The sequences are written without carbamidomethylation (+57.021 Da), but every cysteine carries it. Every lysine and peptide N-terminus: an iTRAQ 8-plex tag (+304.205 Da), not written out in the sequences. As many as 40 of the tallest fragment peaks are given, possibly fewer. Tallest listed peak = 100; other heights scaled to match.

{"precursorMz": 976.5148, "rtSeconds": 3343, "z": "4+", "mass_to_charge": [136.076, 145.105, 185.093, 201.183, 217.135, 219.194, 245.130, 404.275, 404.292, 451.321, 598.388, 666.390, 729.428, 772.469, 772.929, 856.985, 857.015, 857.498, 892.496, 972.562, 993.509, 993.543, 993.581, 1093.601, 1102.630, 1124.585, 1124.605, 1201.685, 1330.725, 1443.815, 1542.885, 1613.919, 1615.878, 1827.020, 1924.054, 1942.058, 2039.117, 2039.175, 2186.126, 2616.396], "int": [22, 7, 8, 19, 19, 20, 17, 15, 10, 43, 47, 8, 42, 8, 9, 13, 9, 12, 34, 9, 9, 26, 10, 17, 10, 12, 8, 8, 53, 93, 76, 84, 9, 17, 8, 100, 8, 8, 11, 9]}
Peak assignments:
136.076 → imm(Y)
217.135 → int PF-28
245.130 → int PF
404.275 → b1
451.321 → y1
598.388 → y2
729.428 → y3
892.496 → y4
993.543 → y5
1093.601 → b17^2
1102.630 → b7
1124.585 → y6
1201.685 → b8
1330.725 → b9
1443.815 → b10
1542.885 → b11
1613.919 → b12
1827.020 → b14
1924.054 → b15-18
1942.058 → b15
2039.117 → b16
2616.396 → b21
First choice: VALQRDDVELVAVNDPFITTDYMTYMFK, probability 99%
Elemental formula: C163[13C]14H276N40[15N]2O52S2
Mass error: +5.3 ppm
Bond coverage: 18 of 27
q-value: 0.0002
Order taken from the database: A2-D7, V13-N14, I18-D21

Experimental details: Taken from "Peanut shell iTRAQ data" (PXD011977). Species sampled: Arachis hypogaea. Sample conditions: run type: fraction series; material: shell; extract: high-pH reversed-phase peptide fraction; itraq channels: mixed treatment conditions. The digest was prepared with trypsin. The measurements were made on TripleTOF 5600.